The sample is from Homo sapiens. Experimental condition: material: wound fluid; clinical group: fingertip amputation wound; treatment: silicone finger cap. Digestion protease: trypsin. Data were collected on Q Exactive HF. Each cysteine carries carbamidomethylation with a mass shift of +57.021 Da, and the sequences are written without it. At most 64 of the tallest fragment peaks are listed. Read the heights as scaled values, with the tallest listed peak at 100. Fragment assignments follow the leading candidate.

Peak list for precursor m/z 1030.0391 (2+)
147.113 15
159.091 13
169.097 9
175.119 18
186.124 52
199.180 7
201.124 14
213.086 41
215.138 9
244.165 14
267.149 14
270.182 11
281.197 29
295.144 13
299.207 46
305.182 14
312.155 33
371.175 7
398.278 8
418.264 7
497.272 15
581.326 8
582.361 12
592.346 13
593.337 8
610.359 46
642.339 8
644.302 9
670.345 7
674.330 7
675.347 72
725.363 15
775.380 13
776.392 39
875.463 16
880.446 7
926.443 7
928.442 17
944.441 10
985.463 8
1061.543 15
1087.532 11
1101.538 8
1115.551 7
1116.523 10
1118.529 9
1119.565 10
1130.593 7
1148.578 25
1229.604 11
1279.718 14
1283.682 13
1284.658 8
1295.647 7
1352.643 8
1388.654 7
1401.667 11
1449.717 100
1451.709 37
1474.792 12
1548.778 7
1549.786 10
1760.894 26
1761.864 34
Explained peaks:
147.113 y1 +K
305.182 y3 +SA
418.264 y4 +I
675.347 y6 +PC
776.392 y7 +T
875.463 y8 +V
1061.543 y9 +W
1148.578 y10 +S
1295.647 y11 +F
1449.717 y13 +PG
725.363 y13(2+)
1548.778 y14 +V
186.124 b2 +GK
299.207 b3 +I
610.359 b6 +PDV
1283.682 b12
642.339 b12(2+)
201.124 y2-NH3
169.097 b2-NH3
281.197 b3-H2O
592.346 b6-H2O
593.337 b6-NH3
582.361 a6
213.086 int. PD
312.155 int. PDV
371.175 int. PCI
674.330 int. PGFSWV
159.091 Imm-W
1549.786 y14+i
What it could be:
1. GKIPDVPGFSWVTPCISAK (0.99)
Modifications: only the fixed ones; Molecular formula: C95H147N23O26S; Calculated monoisotopic mass: 2058.0608 Da; Error: +1.4 ppm; Matched intensity: 62%; Bonds covered: 13 of 18; Neutral mass: 2058.064 Da; Stretches of unproven order: G1-K2, P4-D5, P7-G8, P14-C15, S17-A18